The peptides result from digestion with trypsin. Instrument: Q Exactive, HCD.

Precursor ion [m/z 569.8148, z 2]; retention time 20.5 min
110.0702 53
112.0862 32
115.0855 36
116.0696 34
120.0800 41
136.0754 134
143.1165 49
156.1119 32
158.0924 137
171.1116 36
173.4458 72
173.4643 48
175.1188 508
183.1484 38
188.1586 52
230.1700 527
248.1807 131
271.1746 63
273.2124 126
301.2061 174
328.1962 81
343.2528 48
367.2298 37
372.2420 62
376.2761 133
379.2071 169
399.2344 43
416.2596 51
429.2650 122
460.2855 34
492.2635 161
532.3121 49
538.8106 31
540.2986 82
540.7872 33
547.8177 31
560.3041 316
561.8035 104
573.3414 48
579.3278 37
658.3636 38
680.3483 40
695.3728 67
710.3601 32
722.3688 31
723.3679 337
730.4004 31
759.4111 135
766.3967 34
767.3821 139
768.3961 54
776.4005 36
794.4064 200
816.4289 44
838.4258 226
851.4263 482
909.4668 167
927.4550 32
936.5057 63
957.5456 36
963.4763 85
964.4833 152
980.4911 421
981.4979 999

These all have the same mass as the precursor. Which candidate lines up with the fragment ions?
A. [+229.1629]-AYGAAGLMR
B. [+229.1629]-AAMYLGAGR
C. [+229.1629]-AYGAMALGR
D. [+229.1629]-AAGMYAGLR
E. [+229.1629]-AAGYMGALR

(D)

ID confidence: 0.99
Fragment annotation:
175.1188 y(1)
416.2596 y(4)
579.3278 y(5)
710.3601 y(6)
767.3821 y(7)
838.4258 y(8)
301.2061 b(1)
372.2420 b(2)
429.2650 b(3)
560.3041 b(4)
723.3679 b(5)
794.4064 b(6)
851.4263 b(7)
158.0924 y(1)-NH3
271.1746 y(2)-NH3
328.1962 y(3)-NH3
399.2344 y(4)-NH3
776.4005 b(6)-H2O
273.2124 a(1)
532.3121 a(4)
695.3728 a(5)
143.1165 internal GL-CO
171.1116 internal GL
112.0862 imm. R-NH3
136.0754 imm. Y
230.1700 cleaved tag